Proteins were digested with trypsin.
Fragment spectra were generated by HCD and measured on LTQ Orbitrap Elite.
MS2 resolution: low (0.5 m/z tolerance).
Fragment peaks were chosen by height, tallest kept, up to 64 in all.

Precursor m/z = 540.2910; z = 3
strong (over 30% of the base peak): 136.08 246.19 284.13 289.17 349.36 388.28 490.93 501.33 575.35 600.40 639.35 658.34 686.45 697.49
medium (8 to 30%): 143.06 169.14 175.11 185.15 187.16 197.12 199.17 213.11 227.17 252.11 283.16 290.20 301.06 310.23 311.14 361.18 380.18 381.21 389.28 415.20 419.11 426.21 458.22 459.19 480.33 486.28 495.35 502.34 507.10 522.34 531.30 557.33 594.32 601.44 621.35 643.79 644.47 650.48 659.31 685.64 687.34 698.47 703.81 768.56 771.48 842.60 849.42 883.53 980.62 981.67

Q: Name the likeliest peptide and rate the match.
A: AAFYSVPDAPVIVGGR
Estimated confidence: 99%

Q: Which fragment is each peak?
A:
| m/z | ion |
|---|---|
| 136.08 | immonium Y |
| 143.06 | b2 |
| 175.11 | y1 |
| 289.17 | y3 |
| 349.36 | y7^2 |
| 388.28 | y4 |
| 389.28 | y4 iso1 |
| 426.21 | b8^2 |
| 490.93 | y10^2 |
| 501.33 | y5 |
| 502.34 | y5 iso1 |
| 600.40 | y6 |
| 601.44 | y6 iso1 |
| 621.35 | b6-H2O |
| 639.35 | b6 |
| 697.49 | y7 |
| 698.47 | y7 iso1 |
| 768.56 | y8 |
| 883.53 | y9 |
| 980.62 | y10 |
| 981.67 | y10 iso1 |

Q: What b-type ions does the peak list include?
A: b2, b6 and b8.

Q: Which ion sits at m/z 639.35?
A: The ion at m/z 639.35 is b6, corresponding to the first 6 residues (AAFYSV), charge 1+.

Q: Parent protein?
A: Pyruvate:ferredoxin oxidoreductase (Ccel_1164, B8I021, Ruminiclostridium cellulolyticum), residues 346 to 361.

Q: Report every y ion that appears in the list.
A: y1, y3, y4, y5, y6, y7, y8, y9 and y10.